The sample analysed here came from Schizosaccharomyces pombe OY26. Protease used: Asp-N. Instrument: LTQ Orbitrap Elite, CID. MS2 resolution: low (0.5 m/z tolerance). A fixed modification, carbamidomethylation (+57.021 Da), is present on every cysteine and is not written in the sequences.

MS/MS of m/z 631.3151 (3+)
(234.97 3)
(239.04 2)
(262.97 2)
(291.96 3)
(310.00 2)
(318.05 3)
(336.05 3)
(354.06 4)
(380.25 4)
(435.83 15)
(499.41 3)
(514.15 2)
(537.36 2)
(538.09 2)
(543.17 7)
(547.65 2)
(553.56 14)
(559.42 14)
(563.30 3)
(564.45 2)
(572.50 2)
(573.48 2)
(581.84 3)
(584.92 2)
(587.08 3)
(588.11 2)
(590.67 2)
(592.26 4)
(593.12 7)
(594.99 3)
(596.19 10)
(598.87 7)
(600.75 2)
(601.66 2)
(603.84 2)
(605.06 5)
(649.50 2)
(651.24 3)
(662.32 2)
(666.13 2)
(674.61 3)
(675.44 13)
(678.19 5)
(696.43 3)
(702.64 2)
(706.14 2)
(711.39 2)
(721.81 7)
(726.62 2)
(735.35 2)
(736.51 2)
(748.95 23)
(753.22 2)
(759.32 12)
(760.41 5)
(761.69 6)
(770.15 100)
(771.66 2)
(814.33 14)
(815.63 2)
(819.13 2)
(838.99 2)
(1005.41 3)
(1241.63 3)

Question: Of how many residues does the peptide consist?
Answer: The peptide is 17 residues long.

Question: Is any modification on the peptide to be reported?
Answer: No, none.

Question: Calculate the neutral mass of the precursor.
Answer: (m/z − 1.00728) × 3 = 1890.923 Da.

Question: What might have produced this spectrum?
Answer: DTHPSLPAGEQPVKRME [99%]

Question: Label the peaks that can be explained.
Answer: 563.30 y4 | 759.32 y6 +PV | 380.25 y6++ | 1241.63 y11 | 770.15 y14++ +PSL | 559.42 y15+++ +H | 354.06 b3 +DTH | 651.24 b6 +PSL | 1005.41 b10 | 553.56 y15-H2O+++ | 336.05 b3-H2O | 760.41 y6 isotope

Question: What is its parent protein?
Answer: Oxysterol-binding protein homolog C354.07c (SPBC354.07c, O43021), residues 381 to 397.

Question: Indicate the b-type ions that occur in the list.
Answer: b3, b6 and b10.

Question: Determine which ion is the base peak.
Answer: The signal at m/z 770.15 corresponds to y14++, namely the last 14 residues (PSLPAGEQPVKRME), charge 2+.